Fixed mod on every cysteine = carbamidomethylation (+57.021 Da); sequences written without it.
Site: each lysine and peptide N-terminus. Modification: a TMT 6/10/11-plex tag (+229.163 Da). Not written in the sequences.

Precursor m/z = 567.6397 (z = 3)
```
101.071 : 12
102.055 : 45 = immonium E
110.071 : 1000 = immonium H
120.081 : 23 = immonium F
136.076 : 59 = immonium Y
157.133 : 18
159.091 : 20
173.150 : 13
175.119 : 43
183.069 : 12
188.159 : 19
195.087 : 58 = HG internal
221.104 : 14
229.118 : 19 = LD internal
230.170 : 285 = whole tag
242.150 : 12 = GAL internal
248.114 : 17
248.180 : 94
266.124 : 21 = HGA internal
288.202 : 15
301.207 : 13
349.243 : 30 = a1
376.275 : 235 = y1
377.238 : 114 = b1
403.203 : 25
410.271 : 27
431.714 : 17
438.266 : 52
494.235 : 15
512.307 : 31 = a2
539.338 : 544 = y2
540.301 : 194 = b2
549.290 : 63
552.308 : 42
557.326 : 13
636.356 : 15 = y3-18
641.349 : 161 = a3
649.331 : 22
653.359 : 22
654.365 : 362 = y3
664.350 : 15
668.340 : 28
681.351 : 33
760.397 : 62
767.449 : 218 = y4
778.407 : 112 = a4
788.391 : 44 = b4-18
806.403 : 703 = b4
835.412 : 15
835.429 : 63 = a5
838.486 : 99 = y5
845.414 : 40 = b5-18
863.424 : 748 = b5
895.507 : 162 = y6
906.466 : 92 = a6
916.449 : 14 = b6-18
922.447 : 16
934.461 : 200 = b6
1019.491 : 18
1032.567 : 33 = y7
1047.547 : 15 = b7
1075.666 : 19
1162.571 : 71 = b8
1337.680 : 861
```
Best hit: FYEHGALDYK
Match probability: 0.99
Error: -0.2 ppm | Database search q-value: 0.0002 | Residues the ladder does not order: none

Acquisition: Material from Staphylococcus aureus was analysed. The sample: tmt mix: ticagrelor doses and temperatures (2D thermal proteome profiling). Proteins were proteolysed with trypsin. Note that the instrument was Q Exactive.